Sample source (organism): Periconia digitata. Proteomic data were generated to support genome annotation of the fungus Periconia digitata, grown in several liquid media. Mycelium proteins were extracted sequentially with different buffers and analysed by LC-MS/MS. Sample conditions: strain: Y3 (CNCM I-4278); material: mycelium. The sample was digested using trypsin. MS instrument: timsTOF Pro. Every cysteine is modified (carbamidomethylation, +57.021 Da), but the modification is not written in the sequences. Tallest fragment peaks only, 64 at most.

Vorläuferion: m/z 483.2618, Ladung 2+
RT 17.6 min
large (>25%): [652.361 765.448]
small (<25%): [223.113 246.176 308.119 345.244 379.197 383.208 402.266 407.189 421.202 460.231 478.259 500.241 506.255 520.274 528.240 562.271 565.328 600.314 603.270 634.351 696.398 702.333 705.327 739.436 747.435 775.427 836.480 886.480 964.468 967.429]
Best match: EAISYGVVK (almost certain, 99%)
Formula: C44H72N10O14
Theoretical neutral mass: 964.5229 Da
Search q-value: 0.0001
Organism: Periconia digitata
Neutral mass: 964.509 Da
Ions assigned:
y2: 246.176
int. SYG: 308.119
y3: 345.244
y4: 402.266
int. SYGV: 407.189
int. ISYG: 421.202
y5: 565.328
b6-18: 603.270
y6-18: 634.351
y6: 652.361
b7-18: 702.333
y7-18: 747.435
y7: 765.448
y8: 836.480